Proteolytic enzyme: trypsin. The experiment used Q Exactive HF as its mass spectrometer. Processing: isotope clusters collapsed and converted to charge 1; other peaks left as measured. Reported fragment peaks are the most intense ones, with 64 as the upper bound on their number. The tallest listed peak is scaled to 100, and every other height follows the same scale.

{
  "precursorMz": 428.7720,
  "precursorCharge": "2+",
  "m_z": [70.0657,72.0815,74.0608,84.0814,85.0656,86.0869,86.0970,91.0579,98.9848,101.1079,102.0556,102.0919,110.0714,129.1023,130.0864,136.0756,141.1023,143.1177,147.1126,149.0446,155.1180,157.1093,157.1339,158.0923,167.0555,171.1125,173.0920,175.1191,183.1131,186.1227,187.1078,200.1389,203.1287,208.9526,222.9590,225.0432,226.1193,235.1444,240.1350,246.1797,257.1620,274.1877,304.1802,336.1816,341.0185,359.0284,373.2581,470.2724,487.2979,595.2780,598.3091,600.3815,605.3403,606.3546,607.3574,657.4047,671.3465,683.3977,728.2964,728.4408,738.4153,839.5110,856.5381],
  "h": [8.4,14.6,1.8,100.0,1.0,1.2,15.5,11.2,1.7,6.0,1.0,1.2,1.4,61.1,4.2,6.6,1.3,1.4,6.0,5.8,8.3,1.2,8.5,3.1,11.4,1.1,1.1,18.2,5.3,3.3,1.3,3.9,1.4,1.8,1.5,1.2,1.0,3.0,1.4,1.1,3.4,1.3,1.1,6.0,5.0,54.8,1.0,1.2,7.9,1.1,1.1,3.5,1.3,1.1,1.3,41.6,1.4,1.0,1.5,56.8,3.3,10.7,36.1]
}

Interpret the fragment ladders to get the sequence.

Neutral mass 855.529 Da (precursor m/z 428.7720, 2+).

y series, read from the C-terminus, beginning at water plus a proton (19.018):
y1 175.1191: +156.1013 = R
y2 274.1877: +99.0686 = V
y3 373.2581: +99.0704 = V
y4 487.2979: +114.0398 = N
y5 600.3815: +113.0836 = L/I
y6 657.4047: +57.0232 = G
y7 728.4408: +71.0361 = A
Mass difference, last y ion to MH+: 128.10 = K

b series (read from the N-terminus; start 1.007, a proton):
b2 200.1389: +199.1316 = possibly A + K (order not shown)
b3 257.1620: +57.0231 = G

Peptide matched to the spectrum: KAGLNVVR, computed mass 855.529 Da. Note that the steps do not separate L from I.

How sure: secure
Annotated peaks: 175.12 is y1 +R, 274.19 is y2 +V, 373.26 is y3 +V, 487.30 is y4 +N, 600.38 is y5 +L, 657.40 is y6 +G, 728.44 is y7 +A, 200.14 is b2 +KA, 257.16 is b3 +G, 157.11 is y1-H2O, 158.09 is y1-NH3, 470.27 is y4-NH3, 183.11 is b2-NH3, 240.14 is b3-NH3, 101.11 is a1, 856.54 is p, 72.08 is V immonium, 84.08 is K-NH3 immonium, 86.10 is L/I immonium